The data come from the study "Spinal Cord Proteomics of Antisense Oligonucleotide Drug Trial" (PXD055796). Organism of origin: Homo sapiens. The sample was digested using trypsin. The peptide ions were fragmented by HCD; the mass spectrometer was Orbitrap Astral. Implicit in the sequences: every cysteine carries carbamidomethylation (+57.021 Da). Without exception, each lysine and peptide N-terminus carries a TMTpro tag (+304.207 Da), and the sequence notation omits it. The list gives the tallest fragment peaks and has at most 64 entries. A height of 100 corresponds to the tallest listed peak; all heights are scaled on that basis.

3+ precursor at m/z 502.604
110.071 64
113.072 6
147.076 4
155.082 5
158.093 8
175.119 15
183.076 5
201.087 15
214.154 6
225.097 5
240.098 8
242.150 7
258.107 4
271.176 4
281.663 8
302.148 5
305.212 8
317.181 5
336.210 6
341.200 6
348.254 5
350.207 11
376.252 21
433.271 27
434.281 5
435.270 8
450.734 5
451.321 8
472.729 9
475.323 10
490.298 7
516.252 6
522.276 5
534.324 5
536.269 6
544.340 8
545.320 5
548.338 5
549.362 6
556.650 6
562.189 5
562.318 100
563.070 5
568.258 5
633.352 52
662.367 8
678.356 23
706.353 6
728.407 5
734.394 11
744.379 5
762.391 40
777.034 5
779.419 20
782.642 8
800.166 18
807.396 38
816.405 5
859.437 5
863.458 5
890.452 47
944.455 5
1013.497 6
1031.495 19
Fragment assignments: 175.12 is y1 +R; 435.27 is y3 +FL; 678.36 is y5 +DQ; 807.40 is y6 +E; 944.46 is y7 +H; 472.73 is y7²⁺; 1031.50 is y8 +S; 516.25 is y8²⁺; 376.25 is b1 +A; 475.32 is b2 +V; 350.21 is b4²⁺ +SH; 536.27 is b7²⁺ +EDQ; 158.09 is y1-NH3; 271.18 is y2-NH3; 545.32 is y4-H2O; 1013.50 is y8-H2O; 544.34 is b3-H2O; 341.20 is b4-H2O²⁺; 348.25 is a1; 110.07 is immonium H; 305.21 is tag ion
Candidates, best first:
- AVSHEDQFLR (near certain, 99%)
Mods: only the fixed ones
Molecular formula: C60[13C]7H105N17[15N]2O20
Calculated monoisotopic mass: 1504.7959 Da
Matched intensity: 35%
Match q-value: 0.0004
Protein match: Disintegrin and metalloproteinase domain-containing protein 10 (ADAM10, O14672)
Neutral mass: 1504.790 Da
Stretches of unproven order: D6-Q7, F8-L9